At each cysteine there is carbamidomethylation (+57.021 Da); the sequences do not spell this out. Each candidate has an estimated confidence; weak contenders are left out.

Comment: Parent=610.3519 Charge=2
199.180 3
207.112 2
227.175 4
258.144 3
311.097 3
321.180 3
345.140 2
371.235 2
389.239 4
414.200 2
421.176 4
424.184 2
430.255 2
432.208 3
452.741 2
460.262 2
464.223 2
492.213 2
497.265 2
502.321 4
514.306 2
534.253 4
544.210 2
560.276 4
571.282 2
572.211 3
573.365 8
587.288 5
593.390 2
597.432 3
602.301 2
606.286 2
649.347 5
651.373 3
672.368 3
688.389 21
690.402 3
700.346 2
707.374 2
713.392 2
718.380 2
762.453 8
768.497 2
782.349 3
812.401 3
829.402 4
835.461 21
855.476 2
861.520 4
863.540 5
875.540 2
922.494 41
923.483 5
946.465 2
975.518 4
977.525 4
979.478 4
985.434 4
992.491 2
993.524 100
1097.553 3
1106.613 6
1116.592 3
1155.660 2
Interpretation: LLASFDALIEK
Assignment confidence: very high, 99%
Chemical formula: C57H94N12O17; Monoisotopic mass: 1218.6860 Da; Error: +2.7 ppm; Cleavages seen: 8 of 10; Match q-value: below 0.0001; Order not shown by the fragments: I9-K11
Annotation:
m/z 389.239: y3
m/z 502.321: y4
m/z 573.365: y5
m/z 688.389: y6
m/z 835.461: y7
m/z 922.494: y8
m/z 993.524: y9
m/z 497.265: y9++
m/z 1106.613: y10
m/z 227.175: b2
m/z 718.380: b7
m/z 258.144: y2-H2O
m/z 371.235: y3-H2O
m/z 452.741: y8-H2O++
m/z 975.518: y9-H2O
m/z 514.306: b5-H2O
m/z 199.180: a2
m/z 421.176: ASFD internal

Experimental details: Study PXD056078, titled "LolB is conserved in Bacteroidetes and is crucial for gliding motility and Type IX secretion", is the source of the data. Sampled organism(s): Flavobacterium johnsoniae. The protease here was trypsin. Measured on timsTOF Pro.